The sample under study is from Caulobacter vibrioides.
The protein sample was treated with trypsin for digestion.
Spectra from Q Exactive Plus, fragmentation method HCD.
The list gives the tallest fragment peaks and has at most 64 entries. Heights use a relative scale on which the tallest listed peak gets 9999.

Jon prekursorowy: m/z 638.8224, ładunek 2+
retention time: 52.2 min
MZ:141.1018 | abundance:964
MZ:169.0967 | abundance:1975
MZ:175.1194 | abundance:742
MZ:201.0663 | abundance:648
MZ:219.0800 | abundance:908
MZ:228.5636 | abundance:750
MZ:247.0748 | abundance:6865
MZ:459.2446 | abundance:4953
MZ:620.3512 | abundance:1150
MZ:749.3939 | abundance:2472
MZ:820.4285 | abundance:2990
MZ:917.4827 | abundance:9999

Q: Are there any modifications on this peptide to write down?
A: No, there is none to report.

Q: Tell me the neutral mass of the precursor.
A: The expression (m/z − 1.00728) × 2 evaluates to 1275.630 Da.

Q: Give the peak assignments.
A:
y1	175.1194
y5	620.3512
y6	749.3939
y7	820.4285
y8	917.4827
y8++	459.2446
b2	247.0748
a2	219.0800
internal PA-CO	141.1018
internal PA	169.0967

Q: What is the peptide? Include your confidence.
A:
- MDIPAELNFAR	almost certain

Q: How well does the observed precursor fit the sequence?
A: The theoretical m/z is 638.8214, which gives an error of +1.6 ppm.

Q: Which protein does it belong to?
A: Type I secretion protein CdzA, transmembrane ATPase/peptidase (cdzA, A0A0H3C646), residues 14 to 24.